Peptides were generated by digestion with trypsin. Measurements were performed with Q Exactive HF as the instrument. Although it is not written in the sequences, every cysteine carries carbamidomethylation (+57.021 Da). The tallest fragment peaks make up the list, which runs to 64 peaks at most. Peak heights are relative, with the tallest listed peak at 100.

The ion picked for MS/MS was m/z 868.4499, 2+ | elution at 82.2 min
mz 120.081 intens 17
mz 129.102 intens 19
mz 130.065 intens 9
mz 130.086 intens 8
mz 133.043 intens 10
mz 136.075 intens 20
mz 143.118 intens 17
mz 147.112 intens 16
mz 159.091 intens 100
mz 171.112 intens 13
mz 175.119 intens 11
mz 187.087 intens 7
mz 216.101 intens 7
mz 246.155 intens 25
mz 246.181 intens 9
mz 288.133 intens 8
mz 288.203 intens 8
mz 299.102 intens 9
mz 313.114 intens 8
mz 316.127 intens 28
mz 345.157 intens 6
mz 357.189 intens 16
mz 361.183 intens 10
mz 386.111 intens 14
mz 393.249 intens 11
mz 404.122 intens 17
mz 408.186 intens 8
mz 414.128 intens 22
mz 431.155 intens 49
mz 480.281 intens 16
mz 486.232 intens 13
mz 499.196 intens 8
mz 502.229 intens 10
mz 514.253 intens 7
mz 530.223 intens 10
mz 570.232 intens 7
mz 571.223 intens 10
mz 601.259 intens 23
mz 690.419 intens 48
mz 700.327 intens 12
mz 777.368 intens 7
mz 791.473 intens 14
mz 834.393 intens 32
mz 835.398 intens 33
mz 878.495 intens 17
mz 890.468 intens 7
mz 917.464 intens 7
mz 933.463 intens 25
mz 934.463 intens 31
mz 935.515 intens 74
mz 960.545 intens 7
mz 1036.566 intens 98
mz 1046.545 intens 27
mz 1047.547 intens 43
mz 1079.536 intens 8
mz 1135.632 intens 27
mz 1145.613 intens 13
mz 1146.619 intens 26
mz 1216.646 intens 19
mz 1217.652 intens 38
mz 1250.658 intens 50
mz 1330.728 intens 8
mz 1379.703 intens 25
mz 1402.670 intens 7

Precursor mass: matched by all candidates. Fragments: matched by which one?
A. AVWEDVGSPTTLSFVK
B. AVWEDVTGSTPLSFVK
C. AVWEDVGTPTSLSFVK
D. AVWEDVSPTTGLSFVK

B

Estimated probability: 99%
Assignments:
120.081	Imm-F
129.102	y1-H2O
130.086	y1-NH3
143.118	a2
147.112	y1
159.091	Imm-W
171.112	b2
246.181	y2
288.133	int. WE-CO
316.127	int. WE
357.189	b3
393.249	y3
431.155	int. WED
480.281	y4
486.232	b4
530.223	int. VWED
601.259	b5
690.419	y6
700.327	b6
878.495	y8
935.515	y9
1036.566	y10
1135.632	y11
1250.658	y12
1379.703	y13
Likely co-fragmented peptide: ENCIAVIVGTVTDDAR (2+), giving y1 175.119, y2 246.155, y3 361.183, b3 404.122, y7 777.368, y8 834.393, y9 933.463, y10 1046.545, y11 1145.613, y12 1216.646